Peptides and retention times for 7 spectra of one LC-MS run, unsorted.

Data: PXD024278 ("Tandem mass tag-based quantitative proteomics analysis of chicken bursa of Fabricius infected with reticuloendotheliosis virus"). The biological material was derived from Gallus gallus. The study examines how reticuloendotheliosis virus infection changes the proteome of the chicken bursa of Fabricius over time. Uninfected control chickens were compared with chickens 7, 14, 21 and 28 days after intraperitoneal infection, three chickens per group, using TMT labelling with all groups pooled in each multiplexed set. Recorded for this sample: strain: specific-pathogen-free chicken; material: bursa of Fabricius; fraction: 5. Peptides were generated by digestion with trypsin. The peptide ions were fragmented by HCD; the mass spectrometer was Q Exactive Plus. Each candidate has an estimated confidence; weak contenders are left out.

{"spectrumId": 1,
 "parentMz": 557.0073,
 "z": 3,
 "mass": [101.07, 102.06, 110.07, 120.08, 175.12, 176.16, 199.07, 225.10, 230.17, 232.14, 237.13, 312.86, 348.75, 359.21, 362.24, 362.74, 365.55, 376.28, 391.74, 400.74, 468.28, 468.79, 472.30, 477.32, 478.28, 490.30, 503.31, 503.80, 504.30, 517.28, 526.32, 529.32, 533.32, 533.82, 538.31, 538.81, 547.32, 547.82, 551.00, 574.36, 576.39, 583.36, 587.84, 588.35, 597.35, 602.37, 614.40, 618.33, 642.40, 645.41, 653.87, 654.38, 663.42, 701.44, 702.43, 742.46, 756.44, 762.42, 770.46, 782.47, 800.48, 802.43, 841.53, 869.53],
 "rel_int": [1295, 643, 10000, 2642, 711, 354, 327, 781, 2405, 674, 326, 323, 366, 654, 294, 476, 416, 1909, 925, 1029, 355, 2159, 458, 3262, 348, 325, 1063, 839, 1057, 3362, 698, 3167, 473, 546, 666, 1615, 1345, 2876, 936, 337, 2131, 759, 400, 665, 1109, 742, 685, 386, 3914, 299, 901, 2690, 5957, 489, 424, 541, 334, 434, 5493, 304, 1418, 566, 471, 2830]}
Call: (+229.16)-ELGIQVHSVTK(+229.16)
Match confidence: firm
Ions assigned: 376.28 [y1] | 477.32 [y2] | 576.39 [y3] | 663.42 [y4] | 800.48 [y5] | 400.74 [y5^2+] | 359.21 [b1] | 472.30 [b2] | 529.32 [b3] | 642.40 [b4] | 770.46 [b5] | 869.53 [b6] | 503.80 [b7^2+] | 547.32 [b8^2+] | 645.41 [y4-H2O] | 782.47 [y5-H2O] | 391.74 [y5-H2O^2+] | 538.31 [b8-H2O^2+] | 587.84 [b9-H2O^2+] | 614.40 [a4] | 742.46 [a5] | 841.53 [a6] | 551.00 [prec-H2O^3+] | 225.10 [int(HS)] | 237.13 [int(VH)] | 478.28 [int(IQVH)] | 101.07 [immonium Q] | 102.06 [immonium E] | 110.07 [immonium H] | 230.17 [tag ion] | 504.30 [b7^2+ M+1]
Eluted at 19.4 min

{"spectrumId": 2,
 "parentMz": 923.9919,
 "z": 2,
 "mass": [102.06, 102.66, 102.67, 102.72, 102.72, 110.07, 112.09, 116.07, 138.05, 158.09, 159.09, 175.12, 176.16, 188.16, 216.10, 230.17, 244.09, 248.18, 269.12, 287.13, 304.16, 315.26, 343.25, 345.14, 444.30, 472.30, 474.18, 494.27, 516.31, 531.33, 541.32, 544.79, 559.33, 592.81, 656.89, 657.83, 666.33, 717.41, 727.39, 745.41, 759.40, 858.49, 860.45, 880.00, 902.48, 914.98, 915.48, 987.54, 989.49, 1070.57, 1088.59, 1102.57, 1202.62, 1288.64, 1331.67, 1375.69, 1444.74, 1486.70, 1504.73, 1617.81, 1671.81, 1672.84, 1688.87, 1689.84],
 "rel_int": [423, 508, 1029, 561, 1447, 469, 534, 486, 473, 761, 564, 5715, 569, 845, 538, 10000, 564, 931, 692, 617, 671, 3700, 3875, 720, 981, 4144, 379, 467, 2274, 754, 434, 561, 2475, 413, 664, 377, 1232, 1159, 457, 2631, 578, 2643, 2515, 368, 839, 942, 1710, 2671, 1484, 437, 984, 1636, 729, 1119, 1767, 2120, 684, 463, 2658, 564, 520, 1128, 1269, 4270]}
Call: (+229.16)-IESWLETNELVER
Match confidence: firm
Ions assigned: 175.12 [y1] | 304.16 [y2] | 516.31 [y4] | 759.40 [y6] | 860.45 [y7] | 989.49 [y8] | 1102.57 [y9] | 1288.64 [y10] | 1375.69 [y11] | 1504.73 [y12] | 343.25 [b1] | 472.30 [b2] | 559.33 [b3] | 745.41 [b4] | 858.49 [b5] | 987.54 [b6] | 1088.59 [b7] | 1202.62 [b8] | 1331.67 [b9] | 1444.74 [b10] | 1672.84 [b12] | 158.09 [y1-NH3] | 287.13 [y2-NH3] | 1486.70 [y12-H2O] | 541.32 [b3-H2O] | 727.39 [b4-H2O] | 1070.57 [b7-H2O] | 315.26 [a1] | 444.30 [a2] | 531.33 [a3] | 717.41 [a4] | 914.98 [prec-H2O^2+] | 915.48 [prec-NH3^2+] | 216.10 [int(TN)] | 244.09 [int(NE)] | 345.14 [int(ETN)] | 474.18 [int(ETNE)] | 102.06 [immonium E] | 112.09 [immonium R-NH3] | 159.09 [immonium W] | 230.17 [tag ion]
Eluted at 30.3 min

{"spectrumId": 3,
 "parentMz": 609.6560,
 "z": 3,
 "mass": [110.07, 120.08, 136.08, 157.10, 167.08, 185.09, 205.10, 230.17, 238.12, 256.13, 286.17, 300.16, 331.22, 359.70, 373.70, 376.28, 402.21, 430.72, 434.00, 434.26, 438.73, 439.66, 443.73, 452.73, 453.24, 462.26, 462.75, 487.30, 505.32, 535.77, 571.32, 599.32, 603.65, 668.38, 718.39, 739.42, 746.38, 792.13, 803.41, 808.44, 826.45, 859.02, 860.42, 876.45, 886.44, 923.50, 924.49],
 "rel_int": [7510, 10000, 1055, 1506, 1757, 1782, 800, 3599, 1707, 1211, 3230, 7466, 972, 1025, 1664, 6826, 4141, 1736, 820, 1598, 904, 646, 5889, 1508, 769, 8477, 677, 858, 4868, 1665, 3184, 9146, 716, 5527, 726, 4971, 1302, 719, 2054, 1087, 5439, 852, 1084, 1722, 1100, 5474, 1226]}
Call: (+229.16)-TMHFGTPSAYEK(+229.16)
Match confidence: firm
Ions assigned: 376.28 [y1] | 505.32 [y2] | 668.38 [y3] | 739.42 [y4] | 826.45 [y5] | 923.50 [y6] | 331.22 [b1] | 462.26 [b2] | 599.32 [b3] | 300.16 [b3^2+] | 746.38 [b4] | 373.70 [b4^2+] | 803.41 [b5] | 402.21 [b5^2+] | 452.73 [b6^2+] | 487.30 [y2-H2O] | 808.44 [y5-H2O] | 886.44 [b6-H2O] | 443.73 [b6-H2O^2+] | 535.77 [b8-H2O^2+] | 434.26 [a2] | 571.32 [a3] | 718.39 [a4] | 603.65 [prec-H2O^3+] | 157.10 [int(PS-CO)] | 167.08 [int(PS-H2O)] | 185.09 [int(PS)] | 205.10 [int(FG)] | 238.12 [int(GTP-H2O)] | 256.13 [int(GTP)] | 110.07 [immonium H] | 120.08 [immonium F] | 136.08 [immonium Y] | 230.17 [tag ion]
Eluted at 18.5 min

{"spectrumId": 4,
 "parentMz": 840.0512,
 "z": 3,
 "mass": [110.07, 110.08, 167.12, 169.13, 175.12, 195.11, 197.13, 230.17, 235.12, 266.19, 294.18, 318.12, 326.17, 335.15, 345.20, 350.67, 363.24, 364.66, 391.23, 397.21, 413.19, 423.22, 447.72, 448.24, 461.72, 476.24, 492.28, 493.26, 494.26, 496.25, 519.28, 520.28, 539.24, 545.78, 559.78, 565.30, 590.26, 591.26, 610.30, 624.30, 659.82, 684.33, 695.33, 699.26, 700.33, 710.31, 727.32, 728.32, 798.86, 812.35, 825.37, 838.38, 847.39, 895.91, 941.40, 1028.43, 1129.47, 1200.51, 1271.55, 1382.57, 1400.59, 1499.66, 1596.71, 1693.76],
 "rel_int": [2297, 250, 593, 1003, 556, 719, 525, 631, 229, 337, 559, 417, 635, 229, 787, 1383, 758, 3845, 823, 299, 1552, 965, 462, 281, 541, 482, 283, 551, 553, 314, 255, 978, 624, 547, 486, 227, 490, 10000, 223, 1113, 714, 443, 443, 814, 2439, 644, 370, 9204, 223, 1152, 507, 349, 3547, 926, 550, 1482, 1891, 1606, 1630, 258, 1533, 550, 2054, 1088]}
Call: (+229.16)-DMDHPPPVEAATSELC(+57.02)GFC(+57.02)R
Match confidence: firm
Ions assigned: 175.12 [y1] | 335.15 [y2] | 539.24 [y4] | 699.26 [y5] | 812.35 [y6] | 941.40 [y7] | 1028.43 [y8] | 1129.47 [y9] | 1200.51 [y10] | 1271.55 [y11] | 1400.59 [y12] | 1499.66 [y13] | 1596.71 [y14] | 798.86 [y14^2+] | 1693.76 [y15] | 847.39 [y15^2+] | 895.91 [y16^2+] | 345.20 [b1] | 476.24 [b2] | 591.26 [b3] | 728.32 [b4] | 364.66 [b4^2+] | 825.37 [b5] | 413.19 [b5^2+] | 461.72 [b6^2+] | 559.78 [b8^2+] | 624.30 [b9^2+] | 659.82 [b10^2+] | 695.33 [b11^2+] | 318.12 [y2-NH3] | 1382.57 [y12-H2O] | 838.38 [y15-H2O^2+] | 710.31 [b4-H2O] | 700.33 [a4] | 167.12 [int(PP-CO)] | 169.13 [int(PV-CO)] | 195.11 [int(PP)] | 197.13 [int(PV)] | 235.12 [int(HP)] | 294.18 [int(PPV)] | 326.17 [int(PVE)] | 391.23 [int(PPPV)] | 397.21 [int(PVEA)] | 423.22 [int(PPVE)] | 494.26 [int(PPVEA)] | 520.28 [int(PPPVE)] | 565.30 [int(PPVEAA)] | 110.07 [immonium H] | 230.17 [tag ion]
Eluted at 24.8 min

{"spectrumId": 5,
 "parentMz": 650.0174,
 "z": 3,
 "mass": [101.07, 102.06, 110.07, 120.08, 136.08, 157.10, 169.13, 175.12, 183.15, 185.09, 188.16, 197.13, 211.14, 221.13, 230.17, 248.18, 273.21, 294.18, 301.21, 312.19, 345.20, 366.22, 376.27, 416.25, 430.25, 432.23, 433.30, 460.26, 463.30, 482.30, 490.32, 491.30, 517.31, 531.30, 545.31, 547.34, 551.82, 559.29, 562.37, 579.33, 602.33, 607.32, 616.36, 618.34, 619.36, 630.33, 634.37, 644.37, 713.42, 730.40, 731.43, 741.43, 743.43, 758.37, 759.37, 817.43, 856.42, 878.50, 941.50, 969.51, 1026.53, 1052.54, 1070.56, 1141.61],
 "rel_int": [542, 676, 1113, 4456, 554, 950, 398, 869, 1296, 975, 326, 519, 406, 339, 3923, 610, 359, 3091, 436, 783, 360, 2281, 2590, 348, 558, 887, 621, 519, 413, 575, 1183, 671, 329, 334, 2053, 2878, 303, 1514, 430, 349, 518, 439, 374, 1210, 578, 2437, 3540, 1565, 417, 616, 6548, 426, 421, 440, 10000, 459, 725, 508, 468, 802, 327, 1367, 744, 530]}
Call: (+229.16)-AEEAEPITFPSGGGK(+229.16)
Match confidence: firm
Ions assigned: 376.27 [y1] | 433.30 [y2] | 490.32 [y3] | 547.34 [y4] | 634.37 [y5] | 731.43 [y6] | 366.22 [y6^2+] | 878.50 [y7] | 301.21 [b1] | 430.25 [b2] | 559.29 [b3] | 630.33 [b4] | 759.37 [b5] | 856.42 [b6] | 969.51 [b7] | 1070.56 [b8] | 616.36 [y5-H2O] | 713.42 [y6-H2O] | 1052.54 [b8-H2O] | 273.21 [a1] | 531.30 [a3] | 602.33 [a4] | 157.10 [int(PS-CO)] | 183.15 [int(PI-CO)] | 185.09 [int(PS)] | 211.14 [int(PI)] | 294.18 [int(PIT-H2O)] | 312.19 [int(PIT)] | 102.06 [immonium E] | 120.08 [immonium F] | 230.17 [tag ion]
Eluted at 22.9 min

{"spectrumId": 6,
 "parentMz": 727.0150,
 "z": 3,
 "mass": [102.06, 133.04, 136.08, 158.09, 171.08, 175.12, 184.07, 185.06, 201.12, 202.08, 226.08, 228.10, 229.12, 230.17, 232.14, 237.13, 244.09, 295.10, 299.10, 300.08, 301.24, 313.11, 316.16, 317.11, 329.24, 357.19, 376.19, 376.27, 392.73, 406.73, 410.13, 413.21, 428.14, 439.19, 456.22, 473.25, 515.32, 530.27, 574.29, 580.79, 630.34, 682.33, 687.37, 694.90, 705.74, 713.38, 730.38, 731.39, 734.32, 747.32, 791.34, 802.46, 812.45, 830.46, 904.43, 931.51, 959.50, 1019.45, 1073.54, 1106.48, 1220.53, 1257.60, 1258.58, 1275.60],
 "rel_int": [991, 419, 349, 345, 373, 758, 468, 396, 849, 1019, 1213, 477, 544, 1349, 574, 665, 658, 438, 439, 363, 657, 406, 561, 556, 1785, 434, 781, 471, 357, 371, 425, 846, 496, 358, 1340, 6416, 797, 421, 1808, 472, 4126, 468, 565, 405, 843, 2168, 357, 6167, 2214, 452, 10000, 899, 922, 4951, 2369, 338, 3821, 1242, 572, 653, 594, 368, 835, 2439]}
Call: (+229.16)-VWDTVENSDIGC(+57.02)TPGSGR
Match confidence: firm
Ions assigned: 175.12 [y1] | 232.14 [y2] | 376.19 [y4] | 473.25 [y5] | 237.13 [y5^2+] | 574.29 [y6] | 734.32 [y7] | 791.34 [y8] | 904.43 [y9] | 1019.45 [y10] | 1106.48 [y11] | 1220.53 [y12] | 329.24 [b1] | 515.32 [b2] | 630.34 [b3] | 731.39 [b4] | 830.46 [b5] | 959.50 [b6] | 1073.54 [b7] | 1275.60 [b9] | 158.09 [y1-NH3] | 456.22 [y5-NH3] | 713.38 [b4-H2O] | 812.45 [b5-H2O] | 1258.58 [b9-NH3] | 301.24 [a1] | 802.46 [a5] | 931.51 [a6] | 184.07 [int(NS-H2O)] | 201.12 [int(TV)] | 202.08 [int(NS)] | 226.08 [int(EN-H2O)] | 229.12 [int(VE)] | 244.09 [int(EN)] | 299.10 [int(NSD-H2O)] | 317.11 [int(NSD)] | 102.06 [immonium E] | 133.04 [immonium C(cam)] | 230.17 [tag ion]
Eluted at 23.6 min

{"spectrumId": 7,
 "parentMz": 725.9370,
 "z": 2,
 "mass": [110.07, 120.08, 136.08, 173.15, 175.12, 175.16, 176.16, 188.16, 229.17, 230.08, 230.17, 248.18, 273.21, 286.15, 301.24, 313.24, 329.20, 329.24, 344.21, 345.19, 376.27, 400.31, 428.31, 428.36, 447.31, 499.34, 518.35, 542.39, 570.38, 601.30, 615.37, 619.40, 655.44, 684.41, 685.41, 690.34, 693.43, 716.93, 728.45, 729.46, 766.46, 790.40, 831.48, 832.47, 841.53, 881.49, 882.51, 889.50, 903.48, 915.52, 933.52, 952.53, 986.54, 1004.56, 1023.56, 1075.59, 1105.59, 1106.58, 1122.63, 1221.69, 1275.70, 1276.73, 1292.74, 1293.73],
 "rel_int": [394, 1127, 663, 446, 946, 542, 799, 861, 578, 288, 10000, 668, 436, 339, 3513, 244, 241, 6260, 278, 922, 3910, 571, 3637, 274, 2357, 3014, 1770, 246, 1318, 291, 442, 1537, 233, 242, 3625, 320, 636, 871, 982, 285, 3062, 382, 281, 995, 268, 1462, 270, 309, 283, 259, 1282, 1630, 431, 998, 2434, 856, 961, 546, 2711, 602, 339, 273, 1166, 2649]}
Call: (+229.16)-VVAADFTAAK(+229.16)
Match confidence: firm
Ions assigned: 376.27 [y1] | 447.31 [y2] | 518.35 [y3] | 619.40 [y4] | 766.46 [y5] | 881.49 [y6] | 952.53 [y7] | 1023.56 [y8] | 1122.63 [y9] | 329.24 [b1] | 428.31 [b2] | 499.34 [b3] | 570.38 [b4] | 685.41 [b5] | 832.47 [b6] | 933.52 [b7] | 1004.56 [b8] | 1075.59 [b9] | 915.52 [b7-H2O] | 986.54 [b8-H2O] | 301.24 [a1] | 400.31 [a2] | 542.39 [a4] | 716.93 [prec-H2O^2+] | 120.08 [immonium F] | 230.17 [tag ion]
Eluted at 24.0 min